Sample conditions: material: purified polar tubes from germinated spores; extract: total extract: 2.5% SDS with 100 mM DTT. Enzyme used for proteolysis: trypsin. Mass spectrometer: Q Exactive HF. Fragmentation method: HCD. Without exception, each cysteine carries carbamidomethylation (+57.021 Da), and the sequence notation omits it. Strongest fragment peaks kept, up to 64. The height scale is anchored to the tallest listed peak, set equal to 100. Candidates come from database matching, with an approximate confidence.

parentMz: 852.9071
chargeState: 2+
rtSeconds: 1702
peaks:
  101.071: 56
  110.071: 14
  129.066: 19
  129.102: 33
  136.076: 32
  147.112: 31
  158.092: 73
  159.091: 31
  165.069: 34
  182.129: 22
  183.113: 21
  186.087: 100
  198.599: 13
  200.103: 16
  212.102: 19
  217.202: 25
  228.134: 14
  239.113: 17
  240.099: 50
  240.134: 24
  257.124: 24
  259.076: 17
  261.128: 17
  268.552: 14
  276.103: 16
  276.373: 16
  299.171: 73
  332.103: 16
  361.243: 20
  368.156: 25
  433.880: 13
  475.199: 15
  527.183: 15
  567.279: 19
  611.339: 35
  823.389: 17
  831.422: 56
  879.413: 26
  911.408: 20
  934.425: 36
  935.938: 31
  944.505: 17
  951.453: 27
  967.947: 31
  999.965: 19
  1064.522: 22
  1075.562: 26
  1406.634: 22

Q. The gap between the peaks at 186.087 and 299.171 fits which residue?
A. The difference is 113.084, which corresponds to leucine or isoleucine (L/I), residue mass 113.084.

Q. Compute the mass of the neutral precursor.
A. The expression (m/z − 1.00728) × 2 evaluates to 1703.800 Da.

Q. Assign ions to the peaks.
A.
147.112	y1
361.243	y3
611.339	y5
831.422	y7
944.505	y8
1075.562	y9
1406.634	y12
186.087	b2
299.171	b3
129.102	y1-18
158.092	a2
332.103	int(NGC)
136.076	Imm-Y

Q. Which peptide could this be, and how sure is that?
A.
* NAINGCMIGYSYTLK, very strong, 99%

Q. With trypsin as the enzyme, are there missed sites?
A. The peptide contains none.

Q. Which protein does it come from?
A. Uncharacterized protein (H312_01666, A0A059F0Q9), residues 76 to 90.

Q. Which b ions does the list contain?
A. b2 and b3.